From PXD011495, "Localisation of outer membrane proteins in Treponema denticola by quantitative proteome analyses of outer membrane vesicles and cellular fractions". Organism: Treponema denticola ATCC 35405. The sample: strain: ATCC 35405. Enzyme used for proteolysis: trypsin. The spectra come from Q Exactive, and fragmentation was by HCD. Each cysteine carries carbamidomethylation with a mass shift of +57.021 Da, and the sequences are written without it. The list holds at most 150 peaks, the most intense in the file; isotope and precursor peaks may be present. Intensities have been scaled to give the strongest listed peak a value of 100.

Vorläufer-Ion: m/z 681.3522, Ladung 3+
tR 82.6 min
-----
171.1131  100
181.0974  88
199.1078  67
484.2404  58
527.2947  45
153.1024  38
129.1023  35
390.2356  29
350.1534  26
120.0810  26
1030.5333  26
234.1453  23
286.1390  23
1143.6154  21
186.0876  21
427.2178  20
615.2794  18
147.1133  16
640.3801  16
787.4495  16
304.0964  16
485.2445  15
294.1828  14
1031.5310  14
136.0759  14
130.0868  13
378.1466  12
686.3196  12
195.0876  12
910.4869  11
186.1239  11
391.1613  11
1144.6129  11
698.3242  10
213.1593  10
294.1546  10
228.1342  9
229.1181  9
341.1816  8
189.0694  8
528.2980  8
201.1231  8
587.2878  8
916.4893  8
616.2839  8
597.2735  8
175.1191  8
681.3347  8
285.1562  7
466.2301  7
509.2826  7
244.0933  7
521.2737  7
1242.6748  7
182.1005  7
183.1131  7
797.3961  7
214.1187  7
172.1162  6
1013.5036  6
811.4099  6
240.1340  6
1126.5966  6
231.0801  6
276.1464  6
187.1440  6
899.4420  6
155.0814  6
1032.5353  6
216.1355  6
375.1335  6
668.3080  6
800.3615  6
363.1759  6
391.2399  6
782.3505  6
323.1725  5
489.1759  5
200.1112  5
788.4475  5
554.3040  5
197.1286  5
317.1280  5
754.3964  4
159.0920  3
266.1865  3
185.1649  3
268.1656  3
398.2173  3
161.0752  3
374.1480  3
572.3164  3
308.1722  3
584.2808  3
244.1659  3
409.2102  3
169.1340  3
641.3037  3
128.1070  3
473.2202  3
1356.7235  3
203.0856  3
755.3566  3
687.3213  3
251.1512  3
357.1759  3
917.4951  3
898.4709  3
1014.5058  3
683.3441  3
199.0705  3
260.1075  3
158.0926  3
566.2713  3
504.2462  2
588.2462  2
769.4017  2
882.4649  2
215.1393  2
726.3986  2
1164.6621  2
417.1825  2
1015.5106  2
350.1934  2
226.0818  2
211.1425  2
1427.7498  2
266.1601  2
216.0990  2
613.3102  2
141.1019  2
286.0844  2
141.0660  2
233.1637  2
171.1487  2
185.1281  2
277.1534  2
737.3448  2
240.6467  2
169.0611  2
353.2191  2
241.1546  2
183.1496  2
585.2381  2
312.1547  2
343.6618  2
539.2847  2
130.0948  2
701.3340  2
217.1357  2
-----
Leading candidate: (+26)-ATLDGMANVLNEFLHGVSK
Certainty: fairly high
Mods: an acetaldehyde adduct on the N-terminus | Calculated mass: 2041.0303 Da | Mass error: +2.2 ppm | Intensity explained: 77% | Cleavages seen: 15 of 18 | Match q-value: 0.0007 | Source protein: Cytoplasmic filament protein A (cfpA, Q73PF7) | Precursor neutral mass: 2041.035 Da | Stretches of unproven order: A1-T2, L3-D4, G16-V17
Peaks accounted for: imm F (120.0810) | y1-H2O (129.1023) | y1-NH3 (130.0868) | y1 (147.1133) | int. AN-CO (158.0926) | int. GM-CO (161.0752) | a2 (171.1131) | a2 isotope (172.1162) | b2-H2O (181.0974) | b2-H2O isotope (182.1005) | int. VL-CO (185.1649) | int. AN (186.0876) | int. NV-CO (186.1239) | int. TL-CO (187.1440) | int. GM (189.0694) | int. HG (195.0876) | int. TL-H2O (197.1286) | b2 (199.1078) | b2 isotope (200.1112) | int. LD-CO (201.1231) | int. MA (203.0856) | int. VL (213.1593) | int. NV (214.1187) | int. TL (215.1393) | int. NE-CO (216.0990) | y2-H2O (216.1355) | int. NE-H2O (226.0818) | int. LN (228.1342) | int. LD (229.1181) | y2 (234.1453) | int. NE (244.0933) | int. LH (251.1512) | int. GMA (260.1075) | int. ANV (285.1562) | int. LDG (286.1390) | int. HGV (294.1546) | b3-H2O (294.1828) | int. DGM (304.0964) | int. LHG (308.1722) | int. MAN (317.1280) | int. LNE (357.1759) | int. GMAN (374.1480) | int. DGMA (375.1335) | y4 (390.2356) | int. NEF (391.1613) | y4 isotope (391.2399) | int. FLH (398.2173) | b4-H2O (409.2102) | int. LDGM (417.1825) | b4 (427.2178) | b5-H2O (466.2301) | b5 (484.2404) | b5 isotope (485.2445) | int. LNEF (504.2462) | y5-H2O (509.2826) | y5 (527.2947) | y5 isotope (528.2980) | y10 2+ (572.3164) | a6 (587.2878) | b6-H2O (597.2735) | b6 (615.2794) | b6 isotope (616.2839) | y6 (640.3801) | b7-H2O (668.3080) | b7 (686.3196) | b7 isotope (687.3213) | b8-H2O (782.3505) | y7 (787.4495) | y7 isotope (788.4475) | b8 (800.3615) | y8-H2O (898.4709) | b9 (899.4420) | y8 (916.4893) | y8 isotope (917.4951) | y9-NH3 (1013.5036) | y9-NH3 isotope (1014.5058) | y9-NH3 2nd isotope (1015.5106) | y9 (1030.5333) | y9 isotope (1031.5310) | y9 2nd isotope (1032.5353) | y10-NH3 (1126.5966) | y10 (1143.6154) | y10 isotope (1144.6129) | y11 (1242.6748) | y12 (1356.7235) | y13 (1427.7498)